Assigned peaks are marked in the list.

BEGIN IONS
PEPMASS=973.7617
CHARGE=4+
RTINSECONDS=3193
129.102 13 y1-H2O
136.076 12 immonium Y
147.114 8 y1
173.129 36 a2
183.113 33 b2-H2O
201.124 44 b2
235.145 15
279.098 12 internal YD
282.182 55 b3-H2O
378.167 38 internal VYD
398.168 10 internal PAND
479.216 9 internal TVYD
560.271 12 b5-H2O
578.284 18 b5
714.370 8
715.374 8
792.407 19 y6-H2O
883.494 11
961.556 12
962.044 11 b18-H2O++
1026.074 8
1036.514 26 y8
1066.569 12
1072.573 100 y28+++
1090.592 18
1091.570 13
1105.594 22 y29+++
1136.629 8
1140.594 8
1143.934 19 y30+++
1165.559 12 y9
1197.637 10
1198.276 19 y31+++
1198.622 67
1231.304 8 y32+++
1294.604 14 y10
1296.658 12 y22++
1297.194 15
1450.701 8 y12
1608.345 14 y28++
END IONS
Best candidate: VTVYDVPANDLIAKLAEKLKEMGVEEPEW[Oxidation]TNFVK
Est. probability: 85%
Could also be: none found
Mods: oxidation on W29
Molecular formula: C177H279N41O55S
Error: +4.1 ppm
Matched intensity: 73%
Bonds covered: 11 of 33
Residues whose order the peaks leave open: V1-T2, P7-I12, A13-M22, G23-V24, P27-V33

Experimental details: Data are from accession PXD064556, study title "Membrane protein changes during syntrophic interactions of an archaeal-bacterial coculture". The study's record names Nitratidesulfovibrio vulgaris str. Hildenborough and Methanococcus maripaludis S2. Recorded for this sample: treatment: monoculture; material: whole cells; medium: CCMA medium, anaerobic, 37 °C; time: stationary phase. Digested with trypsin. Instrument = Orbitrap Exploris 480; fragmentation = HCD.